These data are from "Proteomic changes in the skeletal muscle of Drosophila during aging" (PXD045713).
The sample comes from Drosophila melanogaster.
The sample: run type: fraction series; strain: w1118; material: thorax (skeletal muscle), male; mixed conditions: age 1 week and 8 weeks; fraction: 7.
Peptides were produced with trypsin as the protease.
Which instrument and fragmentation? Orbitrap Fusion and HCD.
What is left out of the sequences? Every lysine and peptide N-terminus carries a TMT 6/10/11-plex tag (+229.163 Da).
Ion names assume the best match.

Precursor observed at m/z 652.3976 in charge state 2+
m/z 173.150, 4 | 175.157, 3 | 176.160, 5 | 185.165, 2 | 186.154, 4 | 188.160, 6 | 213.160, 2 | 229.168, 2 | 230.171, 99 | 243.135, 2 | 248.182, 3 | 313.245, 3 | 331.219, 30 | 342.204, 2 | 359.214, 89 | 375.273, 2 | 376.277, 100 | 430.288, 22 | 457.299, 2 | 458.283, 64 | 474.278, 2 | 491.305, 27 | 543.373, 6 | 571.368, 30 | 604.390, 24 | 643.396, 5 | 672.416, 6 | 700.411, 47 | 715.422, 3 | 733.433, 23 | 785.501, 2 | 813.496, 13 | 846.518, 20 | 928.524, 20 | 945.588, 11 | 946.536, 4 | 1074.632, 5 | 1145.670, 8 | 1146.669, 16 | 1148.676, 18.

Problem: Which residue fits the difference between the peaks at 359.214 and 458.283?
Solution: The residue matching the gap of 99.069 is valine (V), residue mass 99.068.

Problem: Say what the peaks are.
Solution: y1 +K 376.28; y2 +D 491.31; y3 +I 604.39; y4 +E 733.43; y5 +I 846.52; y6 +V 945.59; b1 +E 359.21; b2 +V 458.28; b3 +I 571.37; b4 +E 700.41; b5 +I 813.50; b6 +D 928.52; y2-NH3 474.28; y4-H2O 715.42; a1 331.22; a2 430.29; a3 543.37; a4 672.42; a5 785.50; precursor-H2O^2+ 643.40; int(VI-CO) 185.17; int(VI) 213.16; int(IE) 243.14; int(VIE) 342.20; cleaved tag 230.17

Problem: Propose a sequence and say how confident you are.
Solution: EVIEIDK, 99%

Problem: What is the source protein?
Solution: Drosophila dodeca-satellite protein 1 (Dp1, Q9U982), residues 1149 to 1155.

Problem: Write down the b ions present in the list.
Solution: b1, b2, b3, b4, b5 and b6.